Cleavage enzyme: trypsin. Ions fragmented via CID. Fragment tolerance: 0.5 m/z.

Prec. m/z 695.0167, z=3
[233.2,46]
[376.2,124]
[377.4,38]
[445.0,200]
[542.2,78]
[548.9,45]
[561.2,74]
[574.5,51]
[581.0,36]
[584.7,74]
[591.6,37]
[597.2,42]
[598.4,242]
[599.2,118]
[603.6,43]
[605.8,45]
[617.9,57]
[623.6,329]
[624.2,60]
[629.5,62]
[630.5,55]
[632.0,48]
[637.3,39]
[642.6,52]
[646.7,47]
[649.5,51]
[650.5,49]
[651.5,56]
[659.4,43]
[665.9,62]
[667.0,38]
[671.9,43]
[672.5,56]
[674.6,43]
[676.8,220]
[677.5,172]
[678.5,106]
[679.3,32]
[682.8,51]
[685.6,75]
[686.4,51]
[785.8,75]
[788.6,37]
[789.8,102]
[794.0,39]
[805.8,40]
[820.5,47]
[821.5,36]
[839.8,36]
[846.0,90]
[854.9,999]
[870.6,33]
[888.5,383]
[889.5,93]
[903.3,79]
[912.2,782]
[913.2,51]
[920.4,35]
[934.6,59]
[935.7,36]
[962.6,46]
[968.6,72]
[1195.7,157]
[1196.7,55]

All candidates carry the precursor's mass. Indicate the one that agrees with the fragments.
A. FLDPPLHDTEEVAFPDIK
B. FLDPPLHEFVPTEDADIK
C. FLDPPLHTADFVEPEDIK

B (FLDPPLHEFVPTEDADIK).

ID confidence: 99%
Peak labels: 233.2 -> a2, 376.2 -> b3, 377.4 -> b3 M+1, 445.0 -> y8++, 548.9 -> b9++, 561.2 -> y5, 598.4 -> b10++, 623.6 -> y11-H2O++, 820.5 -> b7, 854.9 -> b15++ or y15++, 888.5 -> y8, 889.5 -> y8 M+1, 912.2 -> y16++, 968.6 -> y17++, 1195.7 -> b10, 1196.7 -> b10 M+1